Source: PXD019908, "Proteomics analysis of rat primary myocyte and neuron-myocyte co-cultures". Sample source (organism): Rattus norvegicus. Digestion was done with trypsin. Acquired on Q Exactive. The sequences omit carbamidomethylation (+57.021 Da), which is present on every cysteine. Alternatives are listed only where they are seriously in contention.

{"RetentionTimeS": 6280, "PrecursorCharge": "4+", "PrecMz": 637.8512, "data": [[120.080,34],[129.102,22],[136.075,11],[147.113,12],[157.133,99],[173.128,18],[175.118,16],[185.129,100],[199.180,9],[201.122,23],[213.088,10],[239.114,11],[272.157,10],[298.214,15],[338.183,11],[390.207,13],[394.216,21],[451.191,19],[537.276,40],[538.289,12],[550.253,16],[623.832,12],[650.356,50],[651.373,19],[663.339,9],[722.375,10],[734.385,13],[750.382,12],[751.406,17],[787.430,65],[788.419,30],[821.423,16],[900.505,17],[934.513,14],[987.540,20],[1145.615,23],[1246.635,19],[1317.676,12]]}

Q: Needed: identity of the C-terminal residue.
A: That is arginine (R).

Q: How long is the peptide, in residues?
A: Residues: 24.

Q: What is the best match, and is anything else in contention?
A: {"LALSPDTHVLALATGTSIHLFNTR": "99%"}

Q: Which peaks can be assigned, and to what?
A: 120.080 is immonium F | 157.133 is a2 | 173.128 is int LS-CO | 175.118 is y1 | 185.129 is b2 | 201.122 is int LS | 213.088 is int PD | 239.114 is int TH | 298.214 is b3 | 338.183 is int THV | 390.207 is y3 | 394.216 is y6 2+ | 451.191 is int PDTH | 537.276 is y4 | 623.832 is y11 2+ | 650.356 is y5 | 651.373 is y18 3+ | 751.406 is y14 2+ | 787.430 is y6 | 900.505 is y7 | 934.513 is b9 | 987.540 is y8 | 1145.615 is y10 | 1246.635 is y11 | 1317.676 is y12

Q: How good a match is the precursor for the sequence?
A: Computed m/z 637.8525, giving -2.0 ppm error.

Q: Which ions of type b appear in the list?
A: b2, b3 and b9.

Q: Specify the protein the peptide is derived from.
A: Transducin beta-like protein 2 (Tbl2, A6J0E6), residues 332 to 355.

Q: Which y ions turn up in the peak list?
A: y1, y3, y4, y5, y6, y7, y8, y10, y11, y12, y14 and y18.